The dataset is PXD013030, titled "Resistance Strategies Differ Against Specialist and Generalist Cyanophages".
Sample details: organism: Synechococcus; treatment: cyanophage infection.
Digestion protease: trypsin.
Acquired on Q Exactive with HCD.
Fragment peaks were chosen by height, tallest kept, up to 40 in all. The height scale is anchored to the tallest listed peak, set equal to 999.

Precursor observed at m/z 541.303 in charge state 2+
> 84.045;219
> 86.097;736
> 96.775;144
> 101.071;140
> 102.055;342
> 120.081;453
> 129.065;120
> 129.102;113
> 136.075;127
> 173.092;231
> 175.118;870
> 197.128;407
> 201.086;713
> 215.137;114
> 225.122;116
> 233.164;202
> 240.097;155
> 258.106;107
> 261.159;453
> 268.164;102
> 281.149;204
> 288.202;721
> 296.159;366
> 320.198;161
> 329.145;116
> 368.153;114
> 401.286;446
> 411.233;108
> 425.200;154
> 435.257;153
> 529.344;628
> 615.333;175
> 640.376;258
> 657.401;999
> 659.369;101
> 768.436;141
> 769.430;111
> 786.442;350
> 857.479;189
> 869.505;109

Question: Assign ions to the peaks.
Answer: {"a(1)": 84.045, "L/I immonium": 86.097, "Q immonium": 101.071, "E immonium": 102.055, "internal AE-CO": 173.092, "y(1)": 175.118, "a(2)": 197.128, "internal AE": 201.086, "b(2)": 225.122, "internal EQ-H2O": 240.097, "internal EQ": 258.106, "a(3)": 268.164, "y(2)": 288.202, "b(3)": 296.159, "internal AEQ": 329.145, "y(3)": 401.286, "b(4)": 425.200, "y(4)": 529.344, "y(5)-NH3": 640.376, "y(5)": 657.401, "y(6)-H2O": 768.436, "y(6)": 786.442, "y(7)": 857.479}

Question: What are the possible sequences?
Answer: {"(pyro)-QIAEQQLLR": "99%"}

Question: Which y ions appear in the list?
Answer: y1, y2, y3, y4, y5, y6 and y7.

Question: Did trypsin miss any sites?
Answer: Missed sites: 0.

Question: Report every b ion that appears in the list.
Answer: b2, b3 and b4.